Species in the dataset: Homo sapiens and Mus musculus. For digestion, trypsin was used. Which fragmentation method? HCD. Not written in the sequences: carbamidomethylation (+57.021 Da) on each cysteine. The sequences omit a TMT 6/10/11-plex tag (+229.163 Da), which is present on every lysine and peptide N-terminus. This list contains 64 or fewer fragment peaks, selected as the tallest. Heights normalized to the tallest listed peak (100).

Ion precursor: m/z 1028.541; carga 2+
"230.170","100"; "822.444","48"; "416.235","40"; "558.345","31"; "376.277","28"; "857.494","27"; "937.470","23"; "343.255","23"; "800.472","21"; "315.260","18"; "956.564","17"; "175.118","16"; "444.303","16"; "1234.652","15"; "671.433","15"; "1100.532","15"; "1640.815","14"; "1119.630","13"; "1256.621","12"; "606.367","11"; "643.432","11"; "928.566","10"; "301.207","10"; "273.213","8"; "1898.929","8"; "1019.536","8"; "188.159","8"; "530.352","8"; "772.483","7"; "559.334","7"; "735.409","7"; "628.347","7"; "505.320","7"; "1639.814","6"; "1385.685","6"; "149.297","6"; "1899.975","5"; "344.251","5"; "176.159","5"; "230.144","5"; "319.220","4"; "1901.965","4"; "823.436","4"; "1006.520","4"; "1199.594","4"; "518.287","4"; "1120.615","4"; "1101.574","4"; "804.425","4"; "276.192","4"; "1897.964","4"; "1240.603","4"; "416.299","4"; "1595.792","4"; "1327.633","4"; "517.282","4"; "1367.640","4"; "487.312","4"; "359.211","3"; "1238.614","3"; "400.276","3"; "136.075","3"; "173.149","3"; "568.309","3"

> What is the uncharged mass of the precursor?
(m/z − 1.00728) × 2 = 2055.067 Da.

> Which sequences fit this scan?
LTNLEGVYN(deam)SETEK
How sure: 0.99

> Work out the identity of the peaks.
intact tag: 230.170
y5: 822.444
b3: 558.345
y1: 376.277
b6: 857.494
y6: 937.470
b1: 343.255
b5: 800.472
a1: 315.260
b7: 956.564
b2: 444.303
b9: 1234.652
b4: 671.433
y7: 1100.532
b8: 1119.630
y9: 1256.621
y3: 606.367
a4: 643.432
a7: 928.566
precursor-H2O²⁺: 1019.536
a3: 530.352
a5: 772.483
y4: 735.409
y2: 505.320
y8: 1199.594
y5-H2O: 804.425
y2-H2O: 487.312
y9-H2O: 1238.614
immonium Y: 136.075

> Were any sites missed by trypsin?
No, none.

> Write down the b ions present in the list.
b1, b2, b3, b4, b5, b6, b7, b8 and b9.

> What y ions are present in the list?
y1, y2, y3, y4, y5, y6, y7, y8 and y9.

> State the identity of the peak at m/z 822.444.
The identity of the m/z 822.444 peak is y5: the last 5 residues (SETEK), charge 1+.